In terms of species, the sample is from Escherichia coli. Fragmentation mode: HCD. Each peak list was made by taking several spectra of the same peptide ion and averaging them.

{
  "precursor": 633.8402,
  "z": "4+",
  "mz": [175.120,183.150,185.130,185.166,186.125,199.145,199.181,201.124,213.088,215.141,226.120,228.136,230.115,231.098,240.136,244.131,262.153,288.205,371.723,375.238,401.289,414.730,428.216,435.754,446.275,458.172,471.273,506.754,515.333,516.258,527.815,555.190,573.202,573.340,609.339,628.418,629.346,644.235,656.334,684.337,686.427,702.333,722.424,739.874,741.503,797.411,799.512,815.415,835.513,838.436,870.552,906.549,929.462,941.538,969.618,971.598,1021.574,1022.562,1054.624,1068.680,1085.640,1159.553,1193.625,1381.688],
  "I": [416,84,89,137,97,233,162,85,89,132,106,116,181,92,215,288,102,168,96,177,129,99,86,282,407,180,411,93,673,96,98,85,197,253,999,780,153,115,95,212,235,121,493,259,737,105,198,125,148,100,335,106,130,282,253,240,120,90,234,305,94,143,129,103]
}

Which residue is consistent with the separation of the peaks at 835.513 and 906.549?
A residue mass of 71.037, that of alanine (A), matches the observed gap of 71.036.

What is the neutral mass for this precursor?
With 1.00728 as the proton mass, (m/z − 1.00728) × 4 = 2531.332 Da.

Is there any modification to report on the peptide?
No, none to report.

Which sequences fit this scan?
GHHALLIQALPGMGDDALIYALSR
Match probability: 0.99

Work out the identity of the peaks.
175.12 [y1] | 262.15 [y2] | 371.72 [b7²⁺] | 375.24 [y3] | 435.75 [b8²⁺] | 446.28 [y4] | 458.17 [PGMGD internal] | 471.27 [b9²⁺] | 527.82 [b10²⁺] | 573.20 [PGMGDD internal] | 609.34 [y5] | 722.42 [y6] | 739.87 [y14²⁺] | 835.51 [y7] | 906.55 [y8] | 941.54 [b9] | 1021.57 [y9] | 1022.56 [y9 13C] | 1054.62 [b10] | 1193.63 [y11] | 1381.69 [y13]

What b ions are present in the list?
b7, b8, b9 and b10.

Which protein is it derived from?
DNA polymerase III subunit delta' (holB, P28631), residues 23 to 46.